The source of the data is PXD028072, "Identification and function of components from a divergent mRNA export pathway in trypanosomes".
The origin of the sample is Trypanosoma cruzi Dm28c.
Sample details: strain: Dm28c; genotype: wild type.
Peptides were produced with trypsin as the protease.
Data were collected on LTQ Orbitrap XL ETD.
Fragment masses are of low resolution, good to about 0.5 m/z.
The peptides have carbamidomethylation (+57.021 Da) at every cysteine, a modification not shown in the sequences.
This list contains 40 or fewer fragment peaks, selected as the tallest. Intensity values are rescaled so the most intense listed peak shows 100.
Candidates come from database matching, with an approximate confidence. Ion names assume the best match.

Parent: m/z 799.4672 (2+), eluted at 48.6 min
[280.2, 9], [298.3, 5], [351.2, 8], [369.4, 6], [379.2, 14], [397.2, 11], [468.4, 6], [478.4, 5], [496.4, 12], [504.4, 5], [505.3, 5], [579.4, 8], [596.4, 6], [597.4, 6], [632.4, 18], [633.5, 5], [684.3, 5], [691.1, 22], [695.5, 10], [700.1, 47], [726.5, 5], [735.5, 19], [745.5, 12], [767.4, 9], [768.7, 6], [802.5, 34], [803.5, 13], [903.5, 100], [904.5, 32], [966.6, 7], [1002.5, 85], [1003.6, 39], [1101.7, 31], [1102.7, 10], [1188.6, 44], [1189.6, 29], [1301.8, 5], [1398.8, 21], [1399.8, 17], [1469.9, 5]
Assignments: 504.4 is y4, 632.4 is y5 +Q, 745.5 is y6 +L, 802.5 is y7 +G, 903.5 is y8 +T, 1002.5 is y9 +V, 1101.7 is y10 +V, 1188.6 is y11 +S, 1301.8 is y12 +L, 1398.8 is y13 +P, 700.1 is y13++, 1469.9 is y14 +A, 735.5 is y14++, 596.4 is b6, 695.5 is b7 +V, 966.6 is b10 +TGL, 691.1 is y13-H2O++, 726.5 is y14-H2O++, 280.2 is b3-NH3, 579.4 is b6-NH3, 633.5 is y5 isotope, 803.5 is y7 isotope, 904.5 is y8 isotope, 1003.6 is y9 isotope, 1102.7 is y10 isotope, 1189.6 is y11 isotope, 1399.8 is y13 isotope
Candidate: KAPLSVVTGLQEVTR 99%
Mods: none; Mass error: -0.0 ppm; Share of listed intensity explained: 87%; Backbone bonds with an ion: 11 of 14; From protein: 60S ribosomal protein L7a (TCDM_01690, V5DPU1); Organism: Trypanosoma cruzi